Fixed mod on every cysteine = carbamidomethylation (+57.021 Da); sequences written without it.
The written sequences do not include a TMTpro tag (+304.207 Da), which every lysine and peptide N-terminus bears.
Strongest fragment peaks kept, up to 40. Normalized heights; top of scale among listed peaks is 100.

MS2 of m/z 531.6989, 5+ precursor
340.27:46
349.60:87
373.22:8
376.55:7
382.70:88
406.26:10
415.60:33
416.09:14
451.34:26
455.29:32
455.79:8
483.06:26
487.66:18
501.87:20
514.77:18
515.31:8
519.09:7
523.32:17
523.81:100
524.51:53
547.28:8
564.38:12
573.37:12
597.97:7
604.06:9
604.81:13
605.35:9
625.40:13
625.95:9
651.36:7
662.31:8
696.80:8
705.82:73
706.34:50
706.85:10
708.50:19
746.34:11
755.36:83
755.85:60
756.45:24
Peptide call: GKDHVVSDFSEHGSLK
Match confidence: high
Also possible: nothing close
Mods: only the fixed ones; Theoretical neutral mass: 2653.4645 Da; Share of listed intensity explained: 37%; Bond coverage: 10 of 15; Measured neutral mass: 2653.458 Da; Order not shown by the fragments: G1-D3, F9-H12
Matched peaks:
b4++ 523.81
y11++ 755.36
y10++ 705.82
b3++ 455.29
y1+ 451.34
y4+ 708.50
y8++ 604.81
b5++ 573.37
y2+ 564.38
y9++ 662.31
y10-H2O++ 696.80
y3+ 651.36

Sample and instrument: The sample material stems from Homo sapiens. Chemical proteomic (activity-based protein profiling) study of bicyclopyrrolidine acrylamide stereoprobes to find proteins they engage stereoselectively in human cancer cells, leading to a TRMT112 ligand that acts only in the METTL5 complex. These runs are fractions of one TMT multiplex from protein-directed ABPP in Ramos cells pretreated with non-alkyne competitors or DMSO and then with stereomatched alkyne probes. Conditions of this sample: strain: Ramos; material: cells; extract: streptavidin enrichment of probe-labelled proteins (protein-directed ABPP); method: TMT multiplex, MS3, Orbitrap; multiplexed conditions: DMSO or competitors FWG-1A, FWG-1B, FWG-2A, FWG-2B (50 µM, 3 h) followed by alkyne probes FWG-3A, FWG-3B, FWG-4A, FWG-4B (10 µM, 1 h); fraction: 07. The digesting enzyme was trypsin. Ions fragmented via CID. Fragment tolerance: 0.5 m/z.